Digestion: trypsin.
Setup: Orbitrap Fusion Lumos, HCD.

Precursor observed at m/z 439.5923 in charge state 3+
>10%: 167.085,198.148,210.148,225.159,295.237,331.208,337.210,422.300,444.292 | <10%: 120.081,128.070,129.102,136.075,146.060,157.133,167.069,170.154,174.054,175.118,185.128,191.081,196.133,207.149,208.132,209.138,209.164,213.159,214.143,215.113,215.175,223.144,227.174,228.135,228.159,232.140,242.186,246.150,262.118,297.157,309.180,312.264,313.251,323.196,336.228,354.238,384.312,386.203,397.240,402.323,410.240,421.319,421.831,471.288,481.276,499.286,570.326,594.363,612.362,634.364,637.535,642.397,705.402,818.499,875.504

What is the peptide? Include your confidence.
IASGLGLAW(+3.99)IVGR (very likely)

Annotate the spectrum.
y4	444.292
y3	331.208
y5	634.364
y6	705.402
y1	175.118
y8	875.504
b6	499.286
y2	232.140
b6-H2O	481.276
a2	157.133
b2	185.128
y2-NH3	215.113
b7-H2O	594.363
a6	471.288

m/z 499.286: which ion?
Identity of m/z 499.286: b6 - the first 6 residues (IASGLG), charge 1+.

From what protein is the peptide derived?
Glutathione S-transferase 3, mitochondrial (MGST3, O14880), residues 85 to 97.